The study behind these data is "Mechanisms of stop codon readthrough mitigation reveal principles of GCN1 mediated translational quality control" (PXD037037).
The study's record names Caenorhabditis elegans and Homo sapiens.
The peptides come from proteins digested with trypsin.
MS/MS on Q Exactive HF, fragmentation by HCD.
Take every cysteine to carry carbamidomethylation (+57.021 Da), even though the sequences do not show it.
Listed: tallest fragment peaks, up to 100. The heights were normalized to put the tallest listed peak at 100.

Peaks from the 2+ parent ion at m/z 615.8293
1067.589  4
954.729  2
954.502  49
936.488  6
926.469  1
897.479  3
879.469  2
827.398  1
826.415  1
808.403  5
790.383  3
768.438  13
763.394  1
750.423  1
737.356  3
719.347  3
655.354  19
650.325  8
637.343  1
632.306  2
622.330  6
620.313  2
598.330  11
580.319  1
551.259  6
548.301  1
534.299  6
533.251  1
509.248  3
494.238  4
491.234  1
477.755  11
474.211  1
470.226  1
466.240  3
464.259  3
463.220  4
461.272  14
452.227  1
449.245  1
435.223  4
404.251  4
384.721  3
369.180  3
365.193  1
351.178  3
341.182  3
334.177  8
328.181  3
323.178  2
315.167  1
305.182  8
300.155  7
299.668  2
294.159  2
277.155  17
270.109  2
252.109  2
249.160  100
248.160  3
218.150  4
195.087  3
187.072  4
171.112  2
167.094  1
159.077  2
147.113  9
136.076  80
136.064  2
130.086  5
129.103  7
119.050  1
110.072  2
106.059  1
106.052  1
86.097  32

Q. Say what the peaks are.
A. 147.113: y1 | 218.150: y2 | 305.182: y3 | 404.251: y4 | 461.272: y5 | 598.330: y6 | 299.668: y6++ | 655.354: y7 | 328.181: y7++ | 768.438: y8 | 384.721: y8++ | 897.479: y9 | 449.245: y9++ | 954.502: y10 | 477.755: y10++ | 1067.589: y11 | 534.299: y11++ | 277.155: b2 | 334.177: b3 | 463.220: b4 | 926.469: b9 | 129.103: y1-H2O | 130.086: y1-NH3 | 580.319: y6-H2O | 637.343: y7-H2O | 750.423: y8-H2O | 879.469: y9-H2O | 936.488: y10-H2O | 249.160: a2 | 435.223: a4 | 159.077: internal SA | 167.094: internal GH-CO | 171.112: internal IG | 187.072: internal GE | 195.087: internal GH | 252.109: internal GHG | 294.159: internal HGV | 300.155: internal IGE | 315.167: internal GVSA | 351.178: internal GHGV | 365.193: internal IGHG | 86.097: immonium L/I | 110.072: immonium H | 136.076: immonium Y

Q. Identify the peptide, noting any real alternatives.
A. YIGEIGHGVSAK
Match probability: 99%

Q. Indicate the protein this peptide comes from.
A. 60S ribosomal protein L32 (rpl-32, Q22716, Caenorhabditis elegans), residues 94 to 105.

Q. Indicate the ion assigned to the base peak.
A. m/z: 249.160 | Ion: a2 | Description: the first 2 residues (YI), charge 1+, minus CO

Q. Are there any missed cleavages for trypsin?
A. There are none.

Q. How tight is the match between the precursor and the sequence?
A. Theoretical m/z 615.8275; mass error +2.9 ppm.